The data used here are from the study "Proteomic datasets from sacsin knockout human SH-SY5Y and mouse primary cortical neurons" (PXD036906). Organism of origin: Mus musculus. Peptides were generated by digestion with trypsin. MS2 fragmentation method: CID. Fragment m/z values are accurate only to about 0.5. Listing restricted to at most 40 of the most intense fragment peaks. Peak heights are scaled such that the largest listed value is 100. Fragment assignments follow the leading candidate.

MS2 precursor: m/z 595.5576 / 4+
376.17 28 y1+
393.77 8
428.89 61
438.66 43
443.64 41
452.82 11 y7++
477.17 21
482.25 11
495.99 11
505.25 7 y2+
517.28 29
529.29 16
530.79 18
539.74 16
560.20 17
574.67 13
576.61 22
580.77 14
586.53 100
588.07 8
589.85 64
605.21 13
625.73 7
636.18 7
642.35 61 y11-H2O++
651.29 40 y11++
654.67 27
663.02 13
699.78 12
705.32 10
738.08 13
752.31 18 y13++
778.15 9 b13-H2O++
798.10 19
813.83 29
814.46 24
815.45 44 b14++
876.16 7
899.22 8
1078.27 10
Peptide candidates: {"[+229.1629]-IAFDAESDPSNVPGSGTEK[+229.1629]": "90%"}
Modifications: a TMT 6/10/11-plex tag on the N-terminus and a TMT 6/10/11-plex tag on K19
Chemical formula: C97[13C]8H165N23[15N]2O37
Calculated mass: 2378.2007 Da
From protein: Engulfment and cell motility protein 2 (Elmo2, Q8BHL5)
Species: Mus musculus
Observed mass: 2378.201 Da